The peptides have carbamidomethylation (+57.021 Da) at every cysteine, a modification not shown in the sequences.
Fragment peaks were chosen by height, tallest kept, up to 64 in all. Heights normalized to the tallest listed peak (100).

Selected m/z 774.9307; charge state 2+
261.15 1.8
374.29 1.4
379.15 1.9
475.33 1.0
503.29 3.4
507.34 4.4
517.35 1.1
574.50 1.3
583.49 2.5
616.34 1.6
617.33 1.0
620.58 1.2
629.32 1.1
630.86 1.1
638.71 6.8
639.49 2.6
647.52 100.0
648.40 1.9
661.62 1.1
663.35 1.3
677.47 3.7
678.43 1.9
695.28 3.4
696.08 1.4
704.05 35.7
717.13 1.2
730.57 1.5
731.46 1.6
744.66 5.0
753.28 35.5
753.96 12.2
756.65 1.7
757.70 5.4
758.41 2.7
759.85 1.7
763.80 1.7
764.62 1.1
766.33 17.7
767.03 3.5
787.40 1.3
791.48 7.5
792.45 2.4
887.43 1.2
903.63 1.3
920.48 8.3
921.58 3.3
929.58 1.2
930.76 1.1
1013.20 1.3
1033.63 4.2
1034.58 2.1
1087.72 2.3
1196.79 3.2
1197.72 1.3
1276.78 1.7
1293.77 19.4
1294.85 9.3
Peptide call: (carb)-VLPYLENGIGFRK
Conf.: 90%
Modified residues: carbamylation on the N-terminus | Elemental formula: C72H113N19O19 | Calculated monoisotopic mass: 1547.8460 Da | Explained intensity: 60% | Bonds covered: 8 of 12 | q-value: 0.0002 | Stretches of unproven order: G8-I9, G10-K13
Matched peaks: 647.52 y11 2+, 704.05 y12 2+, 1293.77 y11, 1294.85 y11 iso1, 920.48 y8, 791.48 y7, 507.34 y4, 1033.63 y9, 677.47 y6, 921.58 y8 iso1, 1196.79 y10, 758.41 b6, 792.45 y7 iso1, 1034.58 y9 iso1, 678.43 y6 iso1, 1197.72 y10 iso1

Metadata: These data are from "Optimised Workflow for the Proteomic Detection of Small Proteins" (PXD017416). The sample originates from Bacillus subtilis subsp. subtilis str. 168. Sample conditions: strain: 168 trp+; material: cells; extract: Lys-C digest; method: LTQ Orbitrap Elite, CID. Ions fragmented via CID. Fragments were measured at unit resolution, so match them within 0.5 m/z.